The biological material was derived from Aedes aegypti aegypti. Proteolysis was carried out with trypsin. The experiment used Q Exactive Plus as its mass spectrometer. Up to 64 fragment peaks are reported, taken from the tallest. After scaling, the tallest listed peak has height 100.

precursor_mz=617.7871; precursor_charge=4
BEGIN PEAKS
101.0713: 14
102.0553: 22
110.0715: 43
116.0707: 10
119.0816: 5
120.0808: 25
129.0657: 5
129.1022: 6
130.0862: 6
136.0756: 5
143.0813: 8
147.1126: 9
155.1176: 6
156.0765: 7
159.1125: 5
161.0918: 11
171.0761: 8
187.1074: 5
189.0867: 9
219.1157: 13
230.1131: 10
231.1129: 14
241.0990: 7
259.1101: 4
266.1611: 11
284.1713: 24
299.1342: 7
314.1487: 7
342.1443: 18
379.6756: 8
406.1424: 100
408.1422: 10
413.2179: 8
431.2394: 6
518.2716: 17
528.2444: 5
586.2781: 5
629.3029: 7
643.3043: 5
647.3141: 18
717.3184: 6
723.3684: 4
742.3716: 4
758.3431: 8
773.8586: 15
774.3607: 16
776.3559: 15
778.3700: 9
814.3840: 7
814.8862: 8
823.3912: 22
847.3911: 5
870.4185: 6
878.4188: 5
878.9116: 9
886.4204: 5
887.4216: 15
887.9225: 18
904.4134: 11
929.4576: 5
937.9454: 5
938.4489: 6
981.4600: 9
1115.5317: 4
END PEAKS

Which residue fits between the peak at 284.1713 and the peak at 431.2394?
With a residue mass of 147.0684, phenylalanine (F) matches the gap of 147.0681.

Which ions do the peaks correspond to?
101.0713 -> Imm-Q | 102.0553 -> a1 | 110.0715 -> Imm-H | 120.0808 -> Imm-F | 129.0657 -> int(GA) | 129.1022 -> y1-H2O | 130.0862 -> y1-NH3 | 147.1126 -> y1 | 159.1125 -> int(VS-CO) | 161.0918 -> int(ST-CO) | 171.0761 -> int(ST-H2O) | 187.1074 -> int(VS) | 189.0867 -> int(ST) | 230.1131 -> int(TQ) | 259.1101 -> b2-H2O | 266.1611 -> y2-H2O | 284.1713 -> y2 | 379.6756 -> y6-H2O^2+ | 431.2394 -> y3 | 518.2716 -> y4 | 629.3029 -> y5-H2O | 647.3141 -> y5 | 717.3184 -> y12^2+ | 758.3431 -> y6-H2O | 773.8586 -> y13^2+ | 774.3607 -> b13-NH3^2+ | 776.3559 -> y6 | 814.3840 -> y14-H2O^2+ | 814.8862 -> y14-NH3^2+ | 823.3912 -> y14^2+ | 847.3911 -> y7 | 878.4188 -> y15-H2O^2+ | 878.9116 -> y15-NH3^2+ | 887.4216 -> y15^2+ | 887.9225 -> y15^2+ 13C | 904.4134 -> y8 | 937.9454 -> y16^2+ | 938.4489 -> y16^2+ 13C | 981.4600 -> y17^2+

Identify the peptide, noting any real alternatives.
EFMVSTQVLRDEEGAEESFHK, 0.99

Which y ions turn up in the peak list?
y1, y2, y3, y4, y5, y6, y7, y8, y12, y13, y14, y15, y16 and y17.

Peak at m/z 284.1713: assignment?
m/z 284.1713 is assigned as y2, that is, the last 2 residues (HK), charge 1+.